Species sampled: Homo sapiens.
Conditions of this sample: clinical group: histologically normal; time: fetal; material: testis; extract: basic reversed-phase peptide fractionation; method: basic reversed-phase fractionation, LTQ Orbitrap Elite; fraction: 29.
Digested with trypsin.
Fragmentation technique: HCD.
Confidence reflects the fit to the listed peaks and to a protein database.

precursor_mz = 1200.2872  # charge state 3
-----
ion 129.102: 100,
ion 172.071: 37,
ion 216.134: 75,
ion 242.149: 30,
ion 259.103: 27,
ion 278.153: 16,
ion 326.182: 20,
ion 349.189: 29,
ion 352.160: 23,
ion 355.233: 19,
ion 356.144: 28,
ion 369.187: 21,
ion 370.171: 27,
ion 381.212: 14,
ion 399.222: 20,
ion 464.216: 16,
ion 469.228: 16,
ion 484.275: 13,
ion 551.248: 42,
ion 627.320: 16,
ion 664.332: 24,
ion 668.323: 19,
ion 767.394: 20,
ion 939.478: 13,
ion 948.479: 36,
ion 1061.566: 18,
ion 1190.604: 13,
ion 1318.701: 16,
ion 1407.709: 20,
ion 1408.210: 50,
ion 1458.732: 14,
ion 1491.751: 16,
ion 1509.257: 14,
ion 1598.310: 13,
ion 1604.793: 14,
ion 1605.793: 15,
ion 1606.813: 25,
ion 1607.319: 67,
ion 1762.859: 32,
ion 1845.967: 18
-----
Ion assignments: 278.153 y2, 349.189 y3, 464.216 y4, 551.248 y5, 664.332 y6, 948.479 y9, 1061.566 y10, 1190.604 y11, 1318.701 y12, 1604.793 y15, 1762.859 y17, 1407.709 y27 2+, 1606.813 y31 2+, 172.071 b1, 259.103 b2, 627.320 b11 2+, 129.102 y1-H2O, 1598.310 y31-NH3 2+, 369.187 b3-H2O, 370.171 b3-NH3, 216.134 internal-SK, 356.144 internal-PEE, 399.222 internal-PVTT, 469.228 internal-PEEI, 668.323 internal-PEEIAQ, 1408.210 y27 2+ isotope, 1605.793 y15 isotope, 1607.319 y31 2+ isotope
Interpretation: [+43.0058]-QSKPVTTPEEIAQVATISANGDKEIGNIISDAMK [90%]
Modified residues: carbamylation on the N-terminus; Molecular formula: C152H256N42O56S; Precursor error: +5.6 ppm; Share of listed intensity explained: 79%; Species: Homo sapiens; Precursor neutral mass: 3597.840 Da; Order taken from the database: P4-T7, P8-I11, A12-I17, S18-A19, N20-D22, G26-I28, M33-K34